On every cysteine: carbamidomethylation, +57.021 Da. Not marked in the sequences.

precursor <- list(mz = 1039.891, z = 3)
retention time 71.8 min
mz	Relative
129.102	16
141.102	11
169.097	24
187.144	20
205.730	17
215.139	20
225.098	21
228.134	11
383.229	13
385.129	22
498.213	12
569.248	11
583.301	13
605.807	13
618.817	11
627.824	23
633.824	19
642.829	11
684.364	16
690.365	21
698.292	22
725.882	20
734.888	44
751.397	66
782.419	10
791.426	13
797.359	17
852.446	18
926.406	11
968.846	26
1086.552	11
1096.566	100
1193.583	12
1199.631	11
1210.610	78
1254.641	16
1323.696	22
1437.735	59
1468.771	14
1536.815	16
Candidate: LTPAPLKDEMTSLALVNINPFTPESYKK (very likely, 90%)
Modifications: none; Chemical formula: C142H229N33O43S; Theoretical neutral mass: 3116.6468 Da; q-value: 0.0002
Matched peaks: 751.397 is y6, 852.446 is y7 +T, 1210.610 is y10 +NPF, 605.807 is y10²⁺, 1323.696 is y11 +I, 1437.735 is y12 +N, 1536.815 is y13 +V, 215.139 is b2 +LT, 383.229 is b4 +PA, 1096.566 is b10, 642.829 is b12²⁺ +TS, 1468.771 is b14 +LA, 734.888 is b14²⁺, 791.426 is b15²⁺ +L, 129.102 is y1-H2O, 1193.583 is y10-NH3, 1254.641 is y22-NH3²⁺, 633.824 is b12-H2O²⁺, 690.365 is b13-H2O²⁺, 725.882 is b14-H2O²⁺, 782.419 is b15-H2O²⁺, 187.144 is a2, 141.102 is internal PA-CO, 169.097 is internal PA, 228.134 is internal NI

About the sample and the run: Sample origin: Homo sapiens. Sample details: material: oocyte (single cell); time: metaphase II; treatment: in vitro maturation. Peptides were produced with trypsin as the protease. The fragmentation method was HCD, and the measurements were made on Q Exactive HF.